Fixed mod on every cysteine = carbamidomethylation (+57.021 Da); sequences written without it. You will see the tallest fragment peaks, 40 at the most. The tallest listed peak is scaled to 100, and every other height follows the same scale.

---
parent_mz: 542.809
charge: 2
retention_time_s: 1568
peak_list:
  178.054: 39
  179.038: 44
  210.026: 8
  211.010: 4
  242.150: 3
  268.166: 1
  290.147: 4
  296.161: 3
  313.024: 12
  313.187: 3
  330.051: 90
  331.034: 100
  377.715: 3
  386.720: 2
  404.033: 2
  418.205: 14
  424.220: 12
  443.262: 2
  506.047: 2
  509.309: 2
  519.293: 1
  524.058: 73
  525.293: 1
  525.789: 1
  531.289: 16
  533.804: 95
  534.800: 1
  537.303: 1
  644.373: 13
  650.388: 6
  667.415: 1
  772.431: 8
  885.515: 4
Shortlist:
1. QAIQLLQDR [high, 99%]
Monoisotopic mass: 1083.6037 Da
Matched intensity: 33%
Bond coverage: 6 of 8
Organism: Staphylococcus aureus
Peak labels: 290.147: y2 | 418.205: y3 | 531.289: y4 | 644.373: y5 | 772.431: y6 | 386.720: y6 2+ | 885.515: y7 | 443.262: y7 2+ | 313.187: b3 | 667.415: b6 | 377.715: y6-H2O 2+ | 296.161: b3-NH3 | 424.220: b4-NH3 | 537.303: b5-NH3 | 650.388: b6-NH3 | 533.804: p-H2O 2+

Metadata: The sample comes from Staphylococcus aureus. Sample details: strain: USA300 JE2; material: cells; medium: tryptic soy agar with 100 mM MgCl2; time: 24 h growth; extract: streptavidin enrichment of probe-labelled proteins. The protease used was trypsin. Fragmentation by CID; spectra measured on LTQ Orbitrap.